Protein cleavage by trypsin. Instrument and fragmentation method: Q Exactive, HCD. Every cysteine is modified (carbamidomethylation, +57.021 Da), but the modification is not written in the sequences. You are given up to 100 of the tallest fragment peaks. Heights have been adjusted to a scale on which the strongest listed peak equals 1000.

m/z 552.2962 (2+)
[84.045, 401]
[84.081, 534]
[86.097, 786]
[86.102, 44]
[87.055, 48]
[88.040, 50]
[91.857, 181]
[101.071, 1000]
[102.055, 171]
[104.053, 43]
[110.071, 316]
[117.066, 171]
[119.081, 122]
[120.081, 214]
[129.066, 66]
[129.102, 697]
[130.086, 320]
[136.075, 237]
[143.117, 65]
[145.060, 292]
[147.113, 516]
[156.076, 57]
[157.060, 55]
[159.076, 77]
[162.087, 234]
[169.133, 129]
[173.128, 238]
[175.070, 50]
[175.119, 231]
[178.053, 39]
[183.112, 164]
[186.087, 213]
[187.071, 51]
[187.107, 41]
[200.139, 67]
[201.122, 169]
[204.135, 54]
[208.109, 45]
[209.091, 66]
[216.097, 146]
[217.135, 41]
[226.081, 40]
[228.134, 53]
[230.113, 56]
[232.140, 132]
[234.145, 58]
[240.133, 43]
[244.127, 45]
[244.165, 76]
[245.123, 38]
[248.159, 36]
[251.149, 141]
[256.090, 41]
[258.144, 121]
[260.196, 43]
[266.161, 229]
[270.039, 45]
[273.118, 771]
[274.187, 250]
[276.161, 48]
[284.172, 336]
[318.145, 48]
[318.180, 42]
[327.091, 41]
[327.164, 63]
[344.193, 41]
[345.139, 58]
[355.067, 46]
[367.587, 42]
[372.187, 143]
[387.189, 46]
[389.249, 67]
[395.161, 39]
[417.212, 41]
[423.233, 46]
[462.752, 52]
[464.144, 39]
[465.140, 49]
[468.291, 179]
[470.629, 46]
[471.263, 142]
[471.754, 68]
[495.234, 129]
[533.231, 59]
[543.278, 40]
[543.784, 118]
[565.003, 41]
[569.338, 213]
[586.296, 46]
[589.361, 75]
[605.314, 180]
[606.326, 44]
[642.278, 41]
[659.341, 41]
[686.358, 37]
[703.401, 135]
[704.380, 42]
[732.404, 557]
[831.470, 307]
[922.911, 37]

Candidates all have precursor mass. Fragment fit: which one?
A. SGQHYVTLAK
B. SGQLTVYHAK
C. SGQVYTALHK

C, which is SGQVYTALHK. The counts of b and y ions that match are 5 for A, 4 for B and 9 for C.

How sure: very high, 99%
Explained peaks: imm Q-NH3 at 84.045, imm K-NH3 at 84.081, imm L/I at 86.097, imm Q at 101.071, imm H at 110.071, a2 at 117.066, y1-H2O at 129.102, y1-NH3 at 130.086, imm Y at 136.075, b2 at 145.060, y1 at 147.113, a3 at 245.123, b3-NH3 at 256.090, y2-H2O at 266.161, b3 at 273.118, y2 at 284.172, a4 at 344.193, b4 at 372.187, internal-TALH at 423.233, y4 at 468.291, y8-H2O++ at 471.263, y8-NH3++ at 471.754, precursor-NH3++ at 543.784, y5 at 569.338, y6 at 732.404, y7 at 831.470